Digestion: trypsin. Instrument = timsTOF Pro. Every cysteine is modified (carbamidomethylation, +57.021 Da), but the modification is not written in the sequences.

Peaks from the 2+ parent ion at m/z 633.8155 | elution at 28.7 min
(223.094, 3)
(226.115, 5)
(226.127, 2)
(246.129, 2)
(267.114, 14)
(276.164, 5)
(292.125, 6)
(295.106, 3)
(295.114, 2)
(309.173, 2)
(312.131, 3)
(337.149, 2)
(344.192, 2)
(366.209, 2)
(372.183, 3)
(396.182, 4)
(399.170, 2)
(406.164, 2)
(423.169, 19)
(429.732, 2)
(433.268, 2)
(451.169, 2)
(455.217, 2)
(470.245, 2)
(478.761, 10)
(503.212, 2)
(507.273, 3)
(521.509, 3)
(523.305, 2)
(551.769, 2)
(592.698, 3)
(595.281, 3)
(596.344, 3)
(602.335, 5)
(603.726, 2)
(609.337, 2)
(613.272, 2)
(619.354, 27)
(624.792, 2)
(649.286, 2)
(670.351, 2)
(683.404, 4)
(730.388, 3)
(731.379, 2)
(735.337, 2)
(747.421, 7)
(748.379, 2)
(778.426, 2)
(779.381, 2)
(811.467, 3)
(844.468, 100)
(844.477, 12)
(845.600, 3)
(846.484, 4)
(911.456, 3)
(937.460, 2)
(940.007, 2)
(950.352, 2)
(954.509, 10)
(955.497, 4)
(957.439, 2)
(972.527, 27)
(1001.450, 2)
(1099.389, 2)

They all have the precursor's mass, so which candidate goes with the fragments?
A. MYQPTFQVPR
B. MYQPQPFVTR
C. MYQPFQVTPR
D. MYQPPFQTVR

B
Matched b and y ions: 5 for A, 7 for B, 5 for C and 5 for D.

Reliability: 0.99
Ions assigned:
276.164 → y2
619.354 → y5
747.421 → y6
844.468 → y7
972.527 → y8
295.114 → b2
423.169 → b3
602.335 → y5-NH3
730.388 → y6-NH3
954.509 → y8-H2O
955.497 → y8-NH3
267.114 → a2